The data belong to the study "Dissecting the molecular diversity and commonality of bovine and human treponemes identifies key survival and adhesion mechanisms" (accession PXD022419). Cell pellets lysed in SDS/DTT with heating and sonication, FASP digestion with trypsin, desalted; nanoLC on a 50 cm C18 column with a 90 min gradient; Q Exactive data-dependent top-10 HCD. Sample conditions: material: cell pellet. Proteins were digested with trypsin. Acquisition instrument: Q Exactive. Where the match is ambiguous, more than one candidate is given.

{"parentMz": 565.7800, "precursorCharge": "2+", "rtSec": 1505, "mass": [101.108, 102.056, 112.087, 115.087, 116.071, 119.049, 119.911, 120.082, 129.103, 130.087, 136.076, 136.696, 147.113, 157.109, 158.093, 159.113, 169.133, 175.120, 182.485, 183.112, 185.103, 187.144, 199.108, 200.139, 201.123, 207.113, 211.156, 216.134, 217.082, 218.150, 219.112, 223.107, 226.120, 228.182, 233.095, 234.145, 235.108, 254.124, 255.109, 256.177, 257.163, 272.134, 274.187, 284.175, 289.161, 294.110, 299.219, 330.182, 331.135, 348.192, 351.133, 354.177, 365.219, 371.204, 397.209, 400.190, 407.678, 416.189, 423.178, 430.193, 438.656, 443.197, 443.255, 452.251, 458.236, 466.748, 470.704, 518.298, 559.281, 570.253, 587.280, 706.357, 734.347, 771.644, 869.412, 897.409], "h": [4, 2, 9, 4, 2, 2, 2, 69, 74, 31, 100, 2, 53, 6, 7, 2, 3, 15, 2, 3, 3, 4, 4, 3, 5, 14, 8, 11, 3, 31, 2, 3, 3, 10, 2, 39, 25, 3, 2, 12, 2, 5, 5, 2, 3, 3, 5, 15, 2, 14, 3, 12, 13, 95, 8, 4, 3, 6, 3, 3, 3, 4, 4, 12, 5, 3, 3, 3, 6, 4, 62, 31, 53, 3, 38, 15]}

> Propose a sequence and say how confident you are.
RVN[Deamidated]SEFYSK
Certainty: firm
Other contenders: none

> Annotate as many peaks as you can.
y1 147.11; y2 234.15; y3 397.21; b2 256.18; b3 371.20; b4 458.24; b5 587.28; b6 734.35; b7 897.41; y1-18 129.10; y1-17 130.09; y2-18 216.13; b3-17 354.18; b5-17 570.25; a2 228.18; a5 559.28; a6 706.36; a7 869.41; int. SE 217.08; imm K 101.11; imm E 102.06; imm R-17 112.09; imm F 120.08; imm Y 136.08

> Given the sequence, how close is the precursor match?
The error is +4.5 ppm, given a calculated m/z of 565.7775.